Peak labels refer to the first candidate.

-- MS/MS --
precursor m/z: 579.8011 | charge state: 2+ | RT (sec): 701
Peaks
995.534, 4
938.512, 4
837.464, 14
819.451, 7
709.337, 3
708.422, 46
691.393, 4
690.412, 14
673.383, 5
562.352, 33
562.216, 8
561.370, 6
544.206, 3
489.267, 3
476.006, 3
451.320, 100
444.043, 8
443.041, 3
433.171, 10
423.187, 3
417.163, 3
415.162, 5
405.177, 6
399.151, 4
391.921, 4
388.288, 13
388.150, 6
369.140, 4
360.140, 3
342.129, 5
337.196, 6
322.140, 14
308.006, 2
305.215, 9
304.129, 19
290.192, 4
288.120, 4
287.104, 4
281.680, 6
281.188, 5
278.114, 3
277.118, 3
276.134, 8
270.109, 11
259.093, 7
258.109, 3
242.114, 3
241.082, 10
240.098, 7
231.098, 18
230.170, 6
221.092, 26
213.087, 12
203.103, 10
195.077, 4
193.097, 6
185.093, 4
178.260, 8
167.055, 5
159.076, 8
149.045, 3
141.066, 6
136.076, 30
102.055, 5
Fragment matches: 451.32 -> y1 +K[TMTpro]; 708.42 -> y3 +EQ; 837.46 -> y4 +E; 938.51 -> y5 +T; 995.53 -> y6 +G; 221.09 -> b2 +YG; 322.14 -> b3 +T; 561.37 -> y2-H2O; 562.35 -> y2-NH3; 690.41 -> y3-H2O; 691.39 -> y3-NH3; 819.45 -> y4-H2O; 489.27 -> y6-H2O++; 304.13 -> b3-H2O; 433.17 -> b4-H2O; 562.22 -> b5-H2O; 193.10 -> a2; 141.07 -> GT-H2O internal; 159.08 -> GT internal; 203.10 -> TE-CO internal; 213.09 -> TE-H2O internal; 231.10 -> TE internal; 240.10 -> EQ-H2O internal; 241.08 -> EE-H2O internal; 258.11 -> EQ internal; 259.09 -> EE internal; 270.11 -> GTE-H2O internal; 288.12 -> GTE internal; 342.13 -> TEE-H2O internal; 360.14 -> TEE internal; 417.16 -> GTEE internal; 102.06 -> Imm-E; 136.08 -> Imm-Y; 305.22 -> intact tag
Interpretation: YGTEEQK[TMTpro]
Confidence: very high, 99%
Runners-up: none in contention
Formula: C44[13C]7H80N10[15N]2O18 | Mass error: -1.1 ppm | Matched intensity: 76% | Backbone bonds with an ion: 5 of 6 | Observed mass: 1157.588 Da

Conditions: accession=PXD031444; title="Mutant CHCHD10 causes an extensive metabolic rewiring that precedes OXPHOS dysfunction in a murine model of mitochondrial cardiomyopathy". The sample originates from Mus musculus. Experimental condition: material: heart. The protease here was trypsin. Spectra were recorded on Orbitrap Fusion Lumos using HCD fragmentation.